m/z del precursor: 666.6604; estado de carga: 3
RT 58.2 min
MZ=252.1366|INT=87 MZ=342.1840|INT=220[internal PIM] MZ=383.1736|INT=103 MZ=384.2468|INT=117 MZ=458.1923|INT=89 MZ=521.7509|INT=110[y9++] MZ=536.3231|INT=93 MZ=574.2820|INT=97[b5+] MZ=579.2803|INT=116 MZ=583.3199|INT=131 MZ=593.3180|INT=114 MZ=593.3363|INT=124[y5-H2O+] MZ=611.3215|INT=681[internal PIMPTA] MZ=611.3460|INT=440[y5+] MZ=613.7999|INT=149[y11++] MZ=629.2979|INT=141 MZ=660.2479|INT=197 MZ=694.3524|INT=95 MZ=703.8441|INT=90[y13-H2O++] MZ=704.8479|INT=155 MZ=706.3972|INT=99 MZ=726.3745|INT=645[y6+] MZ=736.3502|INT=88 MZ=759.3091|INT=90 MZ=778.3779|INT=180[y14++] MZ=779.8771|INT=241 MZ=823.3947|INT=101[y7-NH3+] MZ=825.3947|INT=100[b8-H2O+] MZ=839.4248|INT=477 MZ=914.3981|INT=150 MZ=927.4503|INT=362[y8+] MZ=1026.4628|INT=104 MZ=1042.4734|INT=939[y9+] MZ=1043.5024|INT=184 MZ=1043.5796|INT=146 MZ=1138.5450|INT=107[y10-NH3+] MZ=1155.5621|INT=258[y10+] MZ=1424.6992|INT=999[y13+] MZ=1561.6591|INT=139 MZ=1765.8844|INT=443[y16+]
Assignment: MTPIMPTAIDSNDEVVHK, probability 0.99
Mods: none; Chemical formula: C85H140N22O29S2; Theoretical neutral mass: 1996.9598 Da; Protein: Vitellogenin 3, phosvitinless (vtg3, A0A8D0AVN1); Location: 926-943; Neutral mass: 1996.959 Da

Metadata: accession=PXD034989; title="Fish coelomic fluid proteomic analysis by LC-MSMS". Enzymatic digestion was performed using trypsin. Data were collected on timsTOF Pro.